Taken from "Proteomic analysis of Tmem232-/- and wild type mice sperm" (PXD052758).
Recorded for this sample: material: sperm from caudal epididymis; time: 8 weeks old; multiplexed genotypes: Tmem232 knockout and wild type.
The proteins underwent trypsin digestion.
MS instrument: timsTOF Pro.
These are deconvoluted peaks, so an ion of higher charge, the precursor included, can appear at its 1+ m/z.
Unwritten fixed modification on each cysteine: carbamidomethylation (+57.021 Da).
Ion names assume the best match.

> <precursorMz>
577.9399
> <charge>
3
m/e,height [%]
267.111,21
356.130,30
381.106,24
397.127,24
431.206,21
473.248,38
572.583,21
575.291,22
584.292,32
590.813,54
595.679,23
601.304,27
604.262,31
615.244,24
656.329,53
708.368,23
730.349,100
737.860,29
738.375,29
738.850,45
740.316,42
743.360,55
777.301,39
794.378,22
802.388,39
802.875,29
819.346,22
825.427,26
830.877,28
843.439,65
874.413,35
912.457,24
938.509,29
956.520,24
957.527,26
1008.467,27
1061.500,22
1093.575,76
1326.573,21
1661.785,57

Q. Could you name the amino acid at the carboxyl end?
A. H, that is, histidine.

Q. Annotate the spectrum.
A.
- 473.248: y4
- 601.304: y5 +Q
- 730.349: y6 +E
- 843.439: y7 +L
- 956.520: y8 +L
- 1093.575: y9 +H
- 590.813: y10(2+) +S
- 656.329: y11(2+) +M
- 737.860: y12(2+) +Y
- 802.388: y13(2+) +E
- 830.877: y14(2+) +G
- 584.292: y5-NH3
- 825.427: y7-H2O
- 938.509: y8-H2O
- 957.527: y8+i

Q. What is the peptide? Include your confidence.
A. AGEYMSHLLEQGFLH
Certainty: 0.99
Competing matches: none in contention

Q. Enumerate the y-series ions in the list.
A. y4, y5, y6, y7, y8, y9, y10, y11, y12, y13 and y14.